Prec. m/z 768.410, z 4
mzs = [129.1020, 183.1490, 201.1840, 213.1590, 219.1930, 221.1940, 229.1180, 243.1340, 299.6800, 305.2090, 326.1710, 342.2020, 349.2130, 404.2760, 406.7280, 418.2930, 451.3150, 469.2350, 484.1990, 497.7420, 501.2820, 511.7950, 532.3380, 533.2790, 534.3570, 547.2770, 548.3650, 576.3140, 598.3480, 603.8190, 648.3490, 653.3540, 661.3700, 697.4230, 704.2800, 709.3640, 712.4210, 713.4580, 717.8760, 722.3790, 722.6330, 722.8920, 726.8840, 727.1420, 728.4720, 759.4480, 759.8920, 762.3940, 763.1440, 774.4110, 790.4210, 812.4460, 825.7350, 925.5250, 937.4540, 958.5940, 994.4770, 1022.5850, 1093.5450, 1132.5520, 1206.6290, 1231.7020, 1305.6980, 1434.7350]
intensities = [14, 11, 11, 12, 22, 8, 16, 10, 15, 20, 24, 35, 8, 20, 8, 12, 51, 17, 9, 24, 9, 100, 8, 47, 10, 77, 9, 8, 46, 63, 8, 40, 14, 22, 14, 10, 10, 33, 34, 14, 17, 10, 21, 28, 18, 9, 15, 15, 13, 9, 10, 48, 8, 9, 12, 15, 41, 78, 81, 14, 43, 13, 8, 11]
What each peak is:
mz,ion
451.3150,y1 +K[+304.2054]
598.3480,y2 +M[+15.9949]
299.6800,y2 2+
697.4230,y3 +V
349.2130,y3 2+
812.4460,y4 +D
406.7280,y4 2+
925.5250,y5 +I
1022.5850,y6 +P
511.7950,y6 2+
576.3140,y7 2+ +E
648.3490,y9 2+ +GS
762.3940,y11 2+ +LD
532.3380,b2 +[+304.2054]-NL
661.3700,b3 +E
790.4210,b4 +E
937.4540,b5 +M[+15.9949]
994.4770,b6 +G
1093.5450,b7 +V
1206.6290,b8 +I
1305.6980,b9 +V
1434.7350,b10 +E
534.3570,y2-CH4SO
213.1590,VI internal
229.1180,VE internal
243.1340,LE internal
326.1710,PID internal
342.2020,IVE internal
305.2090,tag ion
Matches:
1. [+304.2054]-NLEEM[+15.9949]GVIVELLDGSEPIDVM[+15.9949]K[+304.2054]: 98%
Modifications: an iTRAQ 8-plex tag on the N-terminus, oxidation on M5, oxidation on M21 and an iTRAQ 8-plex tag on K22
Monoisotopic mass: 3069.6075 Da
Explained intensity: 53%
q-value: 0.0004
Taxon: Phaeodactylum tricornutum
Order not shown by the fragments: N1-L2, L12-D13, G14-S15

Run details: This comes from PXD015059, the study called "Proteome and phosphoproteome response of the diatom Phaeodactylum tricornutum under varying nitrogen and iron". Species: Phaeodactylum tricornutum. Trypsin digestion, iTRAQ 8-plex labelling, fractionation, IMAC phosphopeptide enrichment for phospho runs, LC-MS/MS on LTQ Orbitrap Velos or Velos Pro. The sample: material: cells. The proteins underwent trypsin digestion. Measurements were performed with LTQ Orbitrap Velos as the instrument.